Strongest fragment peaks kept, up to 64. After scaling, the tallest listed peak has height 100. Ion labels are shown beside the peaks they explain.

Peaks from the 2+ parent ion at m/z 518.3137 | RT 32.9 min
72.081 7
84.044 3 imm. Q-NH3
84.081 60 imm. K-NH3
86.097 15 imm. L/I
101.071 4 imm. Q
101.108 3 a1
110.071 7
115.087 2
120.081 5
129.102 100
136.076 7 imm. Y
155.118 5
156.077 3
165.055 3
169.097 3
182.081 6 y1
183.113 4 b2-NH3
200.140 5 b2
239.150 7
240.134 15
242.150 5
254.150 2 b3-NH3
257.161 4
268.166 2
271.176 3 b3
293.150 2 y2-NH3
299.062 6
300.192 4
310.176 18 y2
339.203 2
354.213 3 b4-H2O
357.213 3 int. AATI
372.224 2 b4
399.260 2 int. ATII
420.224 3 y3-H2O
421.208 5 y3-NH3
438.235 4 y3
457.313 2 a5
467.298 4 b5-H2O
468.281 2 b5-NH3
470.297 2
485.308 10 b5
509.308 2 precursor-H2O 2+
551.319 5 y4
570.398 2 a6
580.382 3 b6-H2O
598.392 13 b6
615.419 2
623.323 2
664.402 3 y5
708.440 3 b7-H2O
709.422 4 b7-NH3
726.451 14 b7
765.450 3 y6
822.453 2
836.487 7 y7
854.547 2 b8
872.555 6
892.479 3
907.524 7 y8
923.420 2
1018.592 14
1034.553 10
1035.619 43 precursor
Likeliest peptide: KAATIIQKY (prob. 0.99)
Modified residues: none | Elemental formula: C48H82N12O13 | Mass error: +0.4 ppm | Explained intensity: 56% | Protein: Unconventional myosin-Va (MYO5A, Q9Y4I1) | Protein positions: 816-824 | Organism: Homo sapiens | Neutral mass: 1034.613 Da | Order not shown by the fragments: none

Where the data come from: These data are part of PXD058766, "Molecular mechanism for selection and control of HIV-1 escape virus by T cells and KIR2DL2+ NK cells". The study's record names Homo sapiens and Human immunodeficiency virus 1. Experimental condition: strain: CD4.221-C*12:02; material: B lymphoblastoid cells; treatment: HIV-1 NL4-3 PolV472A infection; genotype: virus Pol V472A mutant; time: 3 days post infection; extract: HLA class I peptides (W6/32 immunoprecipitation); fraction: odd fraction pool. Digestion protocol: none (no protease). Acquired on Q Exactive HF.